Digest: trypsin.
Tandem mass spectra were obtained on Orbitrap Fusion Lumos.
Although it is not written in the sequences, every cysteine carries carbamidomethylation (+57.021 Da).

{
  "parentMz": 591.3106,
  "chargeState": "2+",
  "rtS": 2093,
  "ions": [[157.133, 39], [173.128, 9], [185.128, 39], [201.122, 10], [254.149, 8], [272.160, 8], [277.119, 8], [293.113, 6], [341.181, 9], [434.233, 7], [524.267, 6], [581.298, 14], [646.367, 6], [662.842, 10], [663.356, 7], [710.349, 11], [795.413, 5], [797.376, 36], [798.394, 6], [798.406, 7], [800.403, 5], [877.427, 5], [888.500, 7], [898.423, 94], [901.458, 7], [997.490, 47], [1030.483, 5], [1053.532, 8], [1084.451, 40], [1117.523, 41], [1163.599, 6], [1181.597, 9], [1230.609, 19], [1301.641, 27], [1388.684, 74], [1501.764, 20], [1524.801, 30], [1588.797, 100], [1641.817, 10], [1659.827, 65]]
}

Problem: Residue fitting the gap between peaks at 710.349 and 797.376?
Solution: The gap equals 87.027 and corresponds to serine (S), which has a residue mass of 87.032.

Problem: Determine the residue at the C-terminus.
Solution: Arginine [R].

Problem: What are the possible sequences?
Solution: ALVTSEFGTTR
ID confidence: very strong, 99%

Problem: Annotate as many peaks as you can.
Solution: 157.13 = a2; 185.13 = b2; 434.23 = y4; 581.30 = y5; 710.35 = y6; 797.38 = y7; 898.42 = y8; 997.49 = y9

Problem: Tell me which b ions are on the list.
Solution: b2.